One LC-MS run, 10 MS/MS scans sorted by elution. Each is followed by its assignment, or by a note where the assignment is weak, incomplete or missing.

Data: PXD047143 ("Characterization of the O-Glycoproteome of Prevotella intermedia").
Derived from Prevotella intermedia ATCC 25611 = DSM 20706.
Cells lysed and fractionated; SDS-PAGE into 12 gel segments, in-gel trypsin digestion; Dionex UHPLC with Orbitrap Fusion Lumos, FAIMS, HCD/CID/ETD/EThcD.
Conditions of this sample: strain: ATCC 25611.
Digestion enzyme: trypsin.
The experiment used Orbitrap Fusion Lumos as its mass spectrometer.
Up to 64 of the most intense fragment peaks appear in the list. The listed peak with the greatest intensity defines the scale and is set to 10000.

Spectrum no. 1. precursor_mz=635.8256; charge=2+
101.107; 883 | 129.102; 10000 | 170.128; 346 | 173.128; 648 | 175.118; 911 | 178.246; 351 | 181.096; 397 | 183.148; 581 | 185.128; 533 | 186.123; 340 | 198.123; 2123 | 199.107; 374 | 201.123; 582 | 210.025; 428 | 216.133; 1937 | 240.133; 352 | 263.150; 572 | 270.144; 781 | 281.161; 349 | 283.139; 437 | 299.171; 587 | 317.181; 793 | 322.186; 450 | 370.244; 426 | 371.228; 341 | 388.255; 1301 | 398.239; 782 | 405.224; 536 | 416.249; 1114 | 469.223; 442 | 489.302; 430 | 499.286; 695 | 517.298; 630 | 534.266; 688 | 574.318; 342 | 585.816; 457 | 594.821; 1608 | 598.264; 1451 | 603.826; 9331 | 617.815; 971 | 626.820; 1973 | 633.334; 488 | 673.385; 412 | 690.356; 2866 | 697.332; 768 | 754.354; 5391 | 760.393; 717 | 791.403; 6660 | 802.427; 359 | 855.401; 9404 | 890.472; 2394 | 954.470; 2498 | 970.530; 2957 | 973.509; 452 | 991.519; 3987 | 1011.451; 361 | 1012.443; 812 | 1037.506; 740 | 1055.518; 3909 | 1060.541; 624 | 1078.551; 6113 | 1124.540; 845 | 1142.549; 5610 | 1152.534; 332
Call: KSTVTGVEM(+15.99)FR, secure
Modified residues: oxidation on M9 | Elemental formula: C54H91N15O18S | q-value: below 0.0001 | Source protein: Elongation factor Tu (tuf, A0A2G9IHV0) | Species: Prevotella intermedia
Fragment assignments: [(855.401, "y7"), (603.826, "p-64(2+)"), (791.403, "y7-64"), (1078.551, "y10-64"), (1142.549, "y10"), (754.354, "y6"), (991.519, "y9-64"), (1055.518, "y9"), (690.356, "y6-64"), (954.470, "y8"), (890.472, "y8-64"), (198.123, "b2-18"), (626.820, "p-18(2+)"), (216.133, "b2"), (598.264, "y4"), (388.255, "a4"), (416.249, "b4"), (175.118, "y1"), (101.107, "a1"), (1124.540, "y10-18"), (317.181, "b3"), (398.239, "b4-18"), (697.332, "y5"), (1037.506, "y9-18"), (499.286, "b5-18"), (534.266, "y4-64"), (173.128, "TV-28 internal"), (517.298, "b5"), (299.171, "b3-18"), (201.123, "TV internal"), (405.224, "y3-64"), (633.334, "y5-64"), (322.186, "y2"), (469.223, "y3"), (489.302, "a5"), (673.385, "b7"), (199.107, "b2-17"), (802.427, "b8"), (574.318, "b6")]

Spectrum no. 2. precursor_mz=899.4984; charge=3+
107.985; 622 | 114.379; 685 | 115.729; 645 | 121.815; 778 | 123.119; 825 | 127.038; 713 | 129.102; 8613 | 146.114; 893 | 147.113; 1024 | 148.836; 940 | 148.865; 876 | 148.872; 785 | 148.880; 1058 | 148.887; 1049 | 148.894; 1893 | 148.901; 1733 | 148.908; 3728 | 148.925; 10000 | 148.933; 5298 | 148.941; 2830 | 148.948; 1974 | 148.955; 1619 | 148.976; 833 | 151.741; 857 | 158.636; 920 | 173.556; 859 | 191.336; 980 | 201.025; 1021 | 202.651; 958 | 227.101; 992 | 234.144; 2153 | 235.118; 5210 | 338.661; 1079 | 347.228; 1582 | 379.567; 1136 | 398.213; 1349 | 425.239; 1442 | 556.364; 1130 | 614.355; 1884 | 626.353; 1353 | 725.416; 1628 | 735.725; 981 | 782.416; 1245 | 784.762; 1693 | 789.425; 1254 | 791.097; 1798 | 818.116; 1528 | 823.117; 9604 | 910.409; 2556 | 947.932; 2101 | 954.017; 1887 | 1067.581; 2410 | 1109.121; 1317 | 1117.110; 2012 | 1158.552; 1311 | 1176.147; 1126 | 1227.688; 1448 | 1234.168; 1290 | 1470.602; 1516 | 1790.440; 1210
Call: TKPHVNIGTIGHVDHGKTTLTAAISK, probable
Modified residues: none | Elemental formula: C118H198N36O36 | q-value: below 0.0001 | Source protein: Elongation factor Tu (tuf, A0A2G9IHV0) | Species: Prevotella intermedia
Fragment assignments: [(823.117, "y24(3+)"), (129.102, "y1-18"), (1067.581, "y21(2+)"), (234.144, "y2"), (1117.110, "y22(2+)"), (954.017, "y19(2+)"), (614.355, "y12(2+)"), (347.228, "y3"), (1234.168, "y24(2+)"), (147.113, "y1")]

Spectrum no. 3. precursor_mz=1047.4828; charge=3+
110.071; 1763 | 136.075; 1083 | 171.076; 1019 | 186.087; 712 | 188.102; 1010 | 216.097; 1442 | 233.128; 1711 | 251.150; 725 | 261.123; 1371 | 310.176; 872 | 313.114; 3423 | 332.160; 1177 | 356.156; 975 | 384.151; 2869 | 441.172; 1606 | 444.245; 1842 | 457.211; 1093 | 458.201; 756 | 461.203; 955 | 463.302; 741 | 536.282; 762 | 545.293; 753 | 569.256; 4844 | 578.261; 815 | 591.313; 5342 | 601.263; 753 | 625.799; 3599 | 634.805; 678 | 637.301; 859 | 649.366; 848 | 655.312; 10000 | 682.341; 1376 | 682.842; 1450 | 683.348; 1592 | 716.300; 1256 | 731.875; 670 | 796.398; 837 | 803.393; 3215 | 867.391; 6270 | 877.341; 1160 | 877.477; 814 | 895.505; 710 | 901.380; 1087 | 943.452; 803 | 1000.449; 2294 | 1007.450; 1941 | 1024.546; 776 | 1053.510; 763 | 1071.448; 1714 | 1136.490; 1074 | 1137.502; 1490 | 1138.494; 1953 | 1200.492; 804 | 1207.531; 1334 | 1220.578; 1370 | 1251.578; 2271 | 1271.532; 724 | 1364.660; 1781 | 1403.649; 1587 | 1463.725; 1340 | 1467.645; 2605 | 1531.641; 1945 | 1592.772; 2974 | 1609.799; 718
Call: QSGGAGQFGEVHLIVEPYAEGM(+15.99)PDPTM(+15.99)YK, probable
Modified residues: oxidation on M22 and oxidation on M27 | Elemental formula: C138H206N34O46S2 | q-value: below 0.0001
Fragment assignments: [(655.312, "y5"), (867.391, "y7"), (591.313, "y5-64"), (569.256, "b12-18(2+)"), (625.799, "b13-18(2+)"), (313.114, "b4-17"), (803.393, "y7-64"), (1592.772, "b16-17"), (384.151, "b5-17"), (1467.645, "y13-64"), (1000.449, "b11-18"), (1251.578, "b13-17"), (1138.494, "b12-17"), (1531.641, "y13"), (1007.450, "y9-64"), (1364.660, "b14-17"), (110.071, "imm H"), (1071.448, "y9"), (233.128, "PY-28 internal"), (441.172, "b6-17"), (683.348, "b14-18(2+) 13C2"), (1137.502, "b12-18"), (682.842, "b14-18(2+) 13C"), (216.097, "b2"), (682.341, "b14-18(2+)"), (261.123, "PY internal"), (1463.725, "b15-17"), (1207.531, "y11-64"), (716.300, "b8-17"), (332.160, "PYA internal"), (457.211, "y3"), (901.380, "b10-18"), (136.075, "imm Y"), (1136.490, "y10-64"), (188.102, "a2"), (461.203, "EPYA internal"), (310.176, "y2"), (637.301, "y5-18"), (796.398, "b16-18(2+)"), (578.261, "b12(2+)"), (1200.492, "y10"), (458.201, "b6"), (463.302, "VHLI internal"), (251.150, "HL internal"), (1271.532, "y11"), (1609.799, "b16"), (186.087, "GQ internal"), (634.805, "b13(2+)"), (731.875, "b15-18(2+)")]

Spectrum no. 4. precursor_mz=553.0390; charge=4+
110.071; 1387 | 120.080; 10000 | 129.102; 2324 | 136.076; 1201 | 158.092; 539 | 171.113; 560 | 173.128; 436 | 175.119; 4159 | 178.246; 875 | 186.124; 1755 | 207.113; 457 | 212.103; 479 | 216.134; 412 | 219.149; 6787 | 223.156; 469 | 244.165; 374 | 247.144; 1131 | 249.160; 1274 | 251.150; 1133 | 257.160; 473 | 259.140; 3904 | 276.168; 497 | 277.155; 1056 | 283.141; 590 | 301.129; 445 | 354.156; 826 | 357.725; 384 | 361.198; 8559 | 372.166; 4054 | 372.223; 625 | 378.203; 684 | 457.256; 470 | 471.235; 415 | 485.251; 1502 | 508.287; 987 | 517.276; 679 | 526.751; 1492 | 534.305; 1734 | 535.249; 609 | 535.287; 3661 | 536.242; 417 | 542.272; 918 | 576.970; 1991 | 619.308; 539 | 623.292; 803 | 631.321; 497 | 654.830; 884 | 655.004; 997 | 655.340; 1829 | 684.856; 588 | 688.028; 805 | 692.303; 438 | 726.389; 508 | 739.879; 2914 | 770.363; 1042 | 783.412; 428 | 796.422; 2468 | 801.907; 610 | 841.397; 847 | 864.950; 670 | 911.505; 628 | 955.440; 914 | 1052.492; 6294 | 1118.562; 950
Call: FVAYHLGLAGKPNAFFDWR, secure
Modified residues: none | Elemental formula: C108H149N27O24 | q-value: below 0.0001
Fragment assignments: [(120.080, "imm F"), (361.198, "y2"), (219.149, "a2"), (1052.492, "y8"), (175.119, "y1"), (372.166, "AYH internal"), (739.879, "y13(2+)"), (796.422, "y14(2+)"), (576.970, "y15(3+)"), (655.340, "y17(3+) 13C"), (186.124, "GK internal"), (485.251, "AYHL internal"), (526.751, "y8(2+)"), (110.071, "imm H"), (136.076, "imm Y"), (251.150, "HL internal"), (247.144, "b2"), (770.363, "y5"), (655.004, "y17(3+)"), (955.440, "y7"), (654.830, "y11(2+)"), (841.397, "y6"), (688.028, "y18(3+)"), (623.292, "y4"), (864.950, "y15(2+)"), (283.141, "PNA internal"), (171.113, "VA internal"), (158.092, "y1-17"), (619.308, "y10(2+)"), (631.321, "y16(3+)"), (212.103, "PN internal"), (257.160, "AGK internal"), (223.156, "HL-28 internal"), (301.129, "YH internal"), (692.303, "PNAFFD internal"), (471.235, "VAYH internal")]

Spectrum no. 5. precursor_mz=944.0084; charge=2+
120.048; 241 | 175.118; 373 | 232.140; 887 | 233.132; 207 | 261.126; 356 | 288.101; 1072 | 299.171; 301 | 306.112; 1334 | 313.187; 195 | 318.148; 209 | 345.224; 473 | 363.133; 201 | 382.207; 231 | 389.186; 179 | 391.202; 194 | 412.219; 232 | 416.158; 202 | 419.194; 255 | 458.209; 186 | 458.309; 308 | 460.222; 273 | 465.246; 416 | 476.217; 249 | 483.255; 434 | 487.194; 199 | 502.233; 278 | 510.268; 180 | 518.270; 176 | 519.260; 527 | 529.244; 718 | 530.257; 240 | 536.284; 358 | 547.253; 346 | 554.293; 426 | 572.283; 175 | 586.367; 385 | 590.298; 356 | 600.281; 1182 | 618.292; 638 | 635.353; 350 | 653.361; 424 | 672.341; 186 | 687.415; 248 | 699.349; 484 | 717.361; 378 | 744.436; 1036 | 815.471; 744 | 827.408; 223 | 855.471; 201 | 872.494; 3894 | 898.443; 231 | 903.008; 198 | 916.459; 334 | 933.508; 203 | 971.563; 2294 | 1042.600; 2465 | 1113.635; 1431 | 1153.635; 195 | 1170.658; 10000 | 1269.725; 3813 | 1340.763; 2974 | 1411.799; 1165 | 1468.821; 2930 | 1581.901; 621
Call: GTM(+15.99)IGAAVGAAVGAGTGALIGR, secure
Modified residues: oxidation on M3 | Elemental formula: C79H139N25O26S | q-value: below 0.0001
Fragment assignments: [(1170.658, "y14"), (872.494, "y10"), (1269.725, "y15"), (1340.763, "y16"), (1468.821, "y18"), (1042.600, "y12"), (971.563, "y11"), (1113.635, "y13"), (306.112, "b3"), (600.281, "b7-18"), (1411.799, "y17"), (288.101, "b3-18"), (744.436, "y8"), (232.140, "y2"), (815.471, "y9"), (529.244, "b6-18"), (618.292, "b7"), (1581.901, "y19"), (519.260, "a6"), (699.349, "b8-18"), (345.224, "y3"), (483.255, "b6-64"), (554.293, "b7-64"), (653.361, "b8-64"), (586.367, "y6"), (717.361, "b8"), (175.118, "y1"), (590.298, "a7"), (261.126, "M(+15.99)I internal"), (547.253, "b6"), (916.459, "b11"), (458.309, "y4"), (299.171, "GAAV internal"), (419.194, "b4"), (476.217, "b5"), (687.415, "y7"), (412.219, "b5-64"), (898.443, "b11-18"), (827.408, "b10-18"), (318.148, "M(+15.99)IG internal"), (233.132, "M(+15.99)I-28 internal"), (855.471, "y10-17"), (1153.635, "y14-17"), (313.187, "IGAA internal"), (391.202, "a4"), (458.209, "b5-18"), (389.186, "M(+15.99)IGA internal")]

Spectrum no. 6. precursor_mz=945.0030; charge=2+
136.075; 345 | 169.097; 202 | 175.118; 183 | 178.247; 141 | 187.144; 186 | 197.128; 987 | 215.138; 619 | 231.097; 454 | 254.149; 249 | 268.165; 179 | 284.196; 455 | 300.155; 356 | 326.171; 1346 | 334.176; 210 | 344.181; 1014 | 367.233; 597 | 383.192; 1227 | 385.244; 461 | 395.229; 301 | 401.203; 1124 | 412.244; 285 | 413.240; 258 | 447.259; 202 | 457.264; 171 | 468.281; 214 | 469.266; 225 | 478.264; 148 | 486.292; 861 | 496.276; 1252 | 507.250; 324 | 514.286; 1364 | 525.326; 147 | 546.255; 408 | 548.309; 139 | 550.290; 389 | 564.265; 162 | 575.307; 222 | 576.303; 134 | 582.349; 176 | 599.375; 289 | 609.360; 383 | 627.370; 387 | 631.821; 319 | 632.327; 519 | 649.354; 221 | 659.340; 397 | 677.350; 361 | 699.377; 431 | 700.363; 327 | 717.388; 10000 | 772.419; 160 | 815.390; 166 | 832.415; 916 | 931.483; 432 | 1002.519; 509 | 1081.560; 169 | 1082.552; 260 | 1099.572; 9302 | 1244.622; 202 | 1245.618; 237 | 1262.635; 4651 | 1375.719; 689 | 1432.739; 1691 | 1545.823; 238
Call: ITELGIYPAVDPLGSTSR, secure
Modified residues: none | Elemental formula: C84H137N21O28 | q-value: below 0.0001 | Source protein: ATP synthase subunit beta (atpD, A0A0H5B424) | Species: Prevotella intermedia
Fragment assignments: [(717.388, "y7"), (1099.572, "y11"), (1262.635, "y12"), (1432.739, "y14"), (514.286, "b5"), (326.171, "b3-18"), (496.276, "b5-18"), (383.192, "PAVD internal"), (401.203, "TELG internal"), (344.181, "b3"), (197.128, "b2-18"), (832.415, "y8"), (486.292, "a5"), (1375.719, "y13"), (215.138, "b2"), (1002.519, "y10"), (284.196, "LGI internal"), (231.097, "TE internal"), (931.483, "y9"), (699.377, "y7-18"), (550.290, "y11(2+)"), (627.370, "b6"), (609.360, "b6-18"), (300.155, "ELG internal"), (136.075, "imm Y"), (700.363, "y7-17"), (507.250, "y5"), (631.821, "y12(2+)"), (599.375, "a6"), (1082.552, "y11-17"), (413.240, "ELGI internal"), (1545.823, "y15"), (1245.618, "y12-17"), (334.176, "GIY internal"), (1244.622, "y12-18"), (169.097, "PA internal"), (447.259, "LGIY internal"), (187.144, "a2"), (175.118, "y1"), (268.165, "PAV internal"), (457.264, "b4"), (1081.560, "y11-18"), (815.390, "y8-17"), (772.419, "b7-18")]

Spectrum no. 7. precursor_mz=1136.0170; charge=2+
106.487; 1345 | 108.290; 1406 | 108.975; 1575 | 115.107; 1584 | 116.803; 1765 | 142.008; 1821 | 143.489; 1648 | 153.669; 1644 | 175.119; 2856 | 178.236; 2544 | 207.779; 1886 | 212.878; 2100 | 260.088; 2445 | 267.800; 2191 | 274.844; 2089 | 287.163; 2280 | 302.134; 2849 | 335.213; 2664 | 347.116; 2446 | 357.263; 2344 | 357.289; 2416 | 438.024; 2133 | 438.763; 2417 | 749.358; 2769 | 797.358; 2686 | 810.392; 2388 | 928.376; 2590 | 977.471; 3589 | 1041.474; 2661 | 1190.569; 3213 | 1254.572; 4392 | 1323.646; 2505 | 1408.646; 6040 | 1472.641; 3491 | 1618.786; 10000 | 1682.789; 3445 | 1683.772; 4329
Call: SDGSLEPLSMNVIDTGM(+15.99)GFER, probable
Modified residues: oxidation on M17 | Elemental formula: C94H151N25O36S2 | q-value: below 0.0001 | Source protein: Alanine--tRNA ligase (alaS, A0AAD1BIR5) | Species: Prevotella intermedia
Fragment assignments: [(1618.786, "y15-64"), (1408.646, "y13-64"), (1254.572, "y11"), (977.471, "y9-64"), (1472.641, "y13"), (1682.789, "y15"), (1190.569, "y11-64"), (175.119, "y1"), (749.358, "y7-64"), (1041.474, "y9"), (928.376, "y8"), (347.116, "b4"), (260.088, "b3")]

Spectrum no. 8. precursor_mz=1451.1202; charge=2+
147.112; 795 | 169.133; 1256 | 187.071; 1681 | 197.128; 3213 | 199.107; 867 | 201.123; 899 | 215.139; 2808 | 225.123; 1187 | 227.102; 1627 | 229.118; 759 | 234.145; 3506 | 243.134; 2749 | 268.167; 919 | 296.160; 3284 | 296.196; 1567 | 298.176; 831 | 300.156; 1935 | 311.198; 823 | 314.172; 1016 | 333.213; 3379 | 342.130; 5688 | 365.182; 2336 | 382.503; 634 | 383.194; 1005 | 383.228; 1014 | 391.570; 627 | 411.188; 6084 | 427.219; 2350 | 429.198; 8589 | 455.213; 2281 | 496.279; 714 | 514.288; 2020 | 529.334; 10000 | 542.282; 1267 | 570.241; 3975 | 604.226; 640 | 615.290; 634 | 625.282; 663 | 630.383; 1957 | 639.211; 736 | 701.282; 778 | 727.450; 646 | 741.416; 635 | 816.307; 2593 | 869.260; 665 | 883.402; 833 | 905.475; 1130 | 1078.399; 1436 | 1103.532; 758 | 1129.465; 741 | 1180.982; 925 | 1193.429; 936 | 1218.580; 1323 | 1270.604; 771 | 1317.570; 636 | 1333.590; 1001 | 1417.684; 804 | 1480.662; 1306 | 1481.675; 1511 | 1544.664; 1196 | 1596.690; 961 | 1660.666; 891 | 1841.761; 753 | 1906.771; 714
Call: EIADIPEDIDMDFDDM(+15.99)DM(+15.99)QTPVVSK, probable; alternatively EIADIPEDIDM(+15.99)DFDDMDM(+15.99)QTPVVSK, outside chance
Modified residues: oxidation on M16 and oxidation on M18 | Elemental formula: C121H189N27O49S3 | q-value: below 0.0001
Fragment assignments (first sequence): [(529.334, "y5"), (429.198, "b4"), (411.188, "b4-18"), (342.130, "PED internal"), (570.241, "PEDID internal"), (234.145, "y2"), (333.213, "y3"), (296.160, "b3-18"), (197.128, "PV internal"), (215.139, "a2"), (243.134, "b2"), (455.213, "DIPE internal"), (514.288, "a5"), (630.383, "y6"), (300.156, "IAD internal"), (187.071, "AD internal"), (227.102, "PE internal"), (296.196, "PVV internal"), (1481.675, "y13-64 13C"), (1480.662, "y13-64"), (542.282, "b5"), (169.133, "PV-28 internal"), (1544.664, "y13"), (225.123, "b2-18"), (905.475, "y8"), (314.172, "b3"), (383.228, "PVVS internal"), (1333.590, "y12-64"), (201.123, "DI-28 internal"), (199.107, "TP internal"), (883.402, "b8"), (298.176, "TPV internal"), (147.112, "y1"), (701.282, "PEDIDM internal"), (229.118, "DI internal"), (1841.761, "y16-64"), (741.416, "y7-17")]

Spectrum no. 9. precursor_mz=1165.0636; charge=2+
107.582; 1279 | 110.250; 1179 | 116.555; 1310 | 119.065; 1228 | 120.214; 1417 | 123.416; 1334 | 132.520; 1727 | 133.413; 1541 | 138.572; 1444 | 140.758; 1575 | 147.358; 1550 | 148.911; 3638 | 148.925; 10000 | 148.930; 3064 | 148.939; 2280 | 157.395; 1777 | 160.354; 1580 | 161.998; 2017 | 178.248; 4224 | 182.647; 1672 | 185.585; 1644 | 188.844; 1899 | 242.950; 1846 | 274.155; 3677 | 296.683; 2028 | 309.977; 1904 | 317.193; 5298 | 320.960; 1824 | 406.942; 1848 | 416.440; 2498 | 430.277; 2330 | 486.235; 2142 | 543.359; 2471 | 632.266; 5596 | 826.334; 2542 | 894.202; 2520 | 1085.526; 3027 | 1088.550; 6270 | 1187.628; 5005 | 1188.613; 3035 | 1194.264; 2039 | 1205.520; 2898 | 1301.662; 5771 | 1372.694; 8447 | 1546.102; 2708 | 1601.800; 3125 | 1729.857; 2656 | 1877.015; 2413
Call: (-17.03)-QTPGFSGADIANVC(+57.02)NEAALIAAR, probable
Modified residues: cyclisation to pyroglutamate on the N-terminus and carbamidomethylation on C14 | Elemental formula: C99H157N29O34S | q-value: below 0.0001 | Source protein: ATP-dependent zinc metalloprotease FtsH (ftsH, A0A2G9IGA4) | Species: Prevotella intermedia
Fragment assignments: [(1372.694, "y13"), (1088.550, "y10"), (1301.662, "y12"), (317.193, "y3"), (1187.628, "y11"), (826.334, "b9-18"), (543.359, "y5"), (430.277, "y4")]

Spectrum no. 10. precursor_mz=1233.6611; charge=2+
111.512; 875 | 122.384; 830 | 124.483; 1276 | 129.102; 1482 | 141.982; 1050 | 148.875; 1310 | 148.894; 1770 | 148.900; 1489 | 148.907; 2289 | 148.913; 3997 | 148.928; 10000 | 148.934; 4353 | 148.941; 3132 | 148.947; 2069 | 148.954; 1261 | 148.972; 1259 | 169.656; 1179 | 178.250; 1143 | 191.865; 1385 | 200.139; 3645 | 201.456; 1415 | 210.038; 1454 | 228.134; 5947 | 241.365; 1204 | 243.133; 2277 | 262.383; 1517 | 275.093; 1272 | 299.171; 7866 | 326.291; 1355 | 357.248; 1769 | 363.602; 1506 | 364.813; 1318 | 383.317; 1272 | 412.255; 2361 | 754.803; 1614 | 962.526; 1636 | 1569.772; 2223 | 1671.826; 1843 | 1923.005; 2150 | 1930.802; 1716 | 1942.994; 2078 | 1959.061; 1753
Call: NIALITGITGQDGSYLAEFLIEK, uncertain
Fragment assignments: [(299.171, "b3"), (228.134, "b2"), (200.139, "a2"), (412.255, "b4"), (1569.772, "y14"), (1671.826, "b17-17"), (129.102, "y1-18")]